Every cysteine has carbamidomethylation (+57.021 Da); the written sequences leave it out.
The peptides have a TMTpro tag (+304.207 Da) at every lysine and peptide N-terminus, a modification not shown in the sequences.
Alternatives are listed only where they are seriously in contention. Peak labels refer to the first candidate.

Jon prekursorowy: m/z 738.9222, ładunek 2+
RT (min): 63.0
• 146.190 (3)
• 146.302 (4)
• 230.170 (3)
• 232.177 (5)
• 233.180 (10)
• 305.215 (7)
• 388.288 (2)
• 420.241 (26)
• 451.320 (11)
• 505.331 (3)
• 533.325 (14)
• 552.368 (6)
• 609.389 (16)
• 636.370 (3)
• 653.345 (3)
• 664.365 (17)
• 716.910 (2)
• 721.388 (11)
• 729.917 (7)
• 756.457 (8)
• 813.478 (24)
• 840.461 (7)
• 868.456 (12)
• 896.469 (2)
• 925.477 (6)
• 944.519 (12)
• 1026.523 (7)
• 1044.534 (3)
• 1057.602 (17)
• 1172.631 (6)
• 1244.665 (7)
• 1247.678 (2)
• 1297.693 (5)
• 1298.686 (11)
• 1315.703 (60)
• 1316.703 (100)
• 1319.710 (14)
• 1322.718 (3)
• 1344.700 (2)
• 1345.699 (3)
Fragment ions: 451.320 is y1, 552.368 is y2, 609.389 is y3, 756.457 is y4, 813.478 is y5, 944.519 is y6, 1057.602 is y7, 420.241 is b1, 533.325 is b2, 664.365 is b3, 721.388 is b4, 868.456 is b5, 925.477 is b6, 1026.523 is b7, 505.331 is a2, 636.370 is a3, 840.461 is a5, 729.917 is p-H2O 2+, 305.215 is whole tag
Plausible peptides:
* DLMGFGTK [99%]
Molecular formula: C54[13C]14H111N11[15N]4O18S; Theoretical neutral mass: 1475.8303 Da; Backbone bonds with an ion: 7 of 7; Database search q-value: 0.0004; Organism: Mus musculus; Order not shown by the fragments: none

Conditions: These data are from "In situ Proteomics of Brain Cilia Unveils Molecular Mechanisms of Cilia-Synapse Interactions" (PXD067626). Sample from Mus musculus. Enzyme used for proteolysis: trypsin. Note that fragmentation was by HCD.